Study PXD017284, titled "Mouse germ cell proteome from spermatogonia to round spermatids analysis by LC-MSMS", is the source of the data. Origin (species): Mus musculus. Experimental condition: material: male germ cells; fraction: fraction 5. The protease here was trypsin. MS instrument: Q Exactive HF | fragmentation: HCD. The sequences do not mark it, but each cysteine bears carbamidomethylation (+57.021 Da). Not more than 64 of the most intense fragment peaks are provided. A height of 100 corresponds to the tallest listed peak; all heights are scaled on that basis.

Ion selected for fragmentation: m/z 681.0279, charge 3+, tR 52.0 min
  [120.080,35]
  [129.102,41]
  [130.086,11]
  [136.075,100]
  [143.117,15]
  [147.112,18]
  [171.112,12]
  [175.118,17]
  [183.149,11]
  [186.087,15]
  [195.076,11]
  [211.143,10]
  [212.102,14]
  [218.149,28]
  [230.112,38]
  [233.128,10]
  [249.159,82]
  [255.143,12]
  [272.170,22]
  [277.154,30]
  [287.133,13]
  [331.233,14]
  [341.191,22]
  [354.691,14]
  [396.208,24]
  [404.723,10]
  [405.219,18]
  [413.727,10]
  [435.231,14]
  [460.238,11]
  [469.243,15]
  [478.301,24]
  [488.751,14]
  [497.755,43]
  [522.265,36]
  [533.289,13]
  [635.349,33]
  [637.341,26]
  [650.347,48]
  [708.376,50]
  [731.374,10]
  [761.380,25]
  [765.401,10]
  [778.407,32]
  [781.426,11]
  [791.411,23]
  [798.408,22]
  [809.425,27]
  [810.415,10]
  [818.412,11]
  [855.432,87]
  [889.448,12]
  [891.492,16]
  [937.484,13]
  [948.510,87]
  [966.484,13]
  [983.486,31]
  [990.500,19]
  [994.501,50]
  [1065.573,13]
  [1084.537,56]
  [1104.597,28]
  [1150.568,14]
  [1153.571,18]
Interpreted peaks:
F immonium	120.080
y1-H2O	129.102
y1-NH3	130.086
GL-CO internal	143.117
y1	147.112
GL internal	171.112
QG internal	186.087
TQ-H2O internal	212.102
y2	218.149
TQ internal	230.112
b5^2	255.143
TQG internal	287.133
y3	331.233
b3	341.191
b8^2	354.691
b9-H2O^2	396.208
b9^2	405.219
b10-H2O^2	460.238
b10^2	469.243
y4	478.301
b11-H2O^2	488.751
b11^2	497.755
b7	637.341
y6	650.347
b8	708.376
y7-NH3	761.380
y7	778.407
a9	781.426
b9-H2O	791.411
b9	809.425
y8	891.492
b10	937.484
y9	948.510
b11	994.501
y11	1104.597
Likeliest peptide: PSRPAAGATQGVGLQGDFLAK [confident, 99%]
PTMs: none
Molecular formula: C89H145N27O28
Backbone bonds with an ion: 15 of 20
From protein: Pleckstrin homology domain containing, family G (with RhoGef domain) member 4 (Plekhg4, A0A1L1SU27)
Residues: 85-105
Neutral mass: 2040.062 Da
Order not shown by the fragments: P1-R3, P4-A5, A6-G7, G16-D17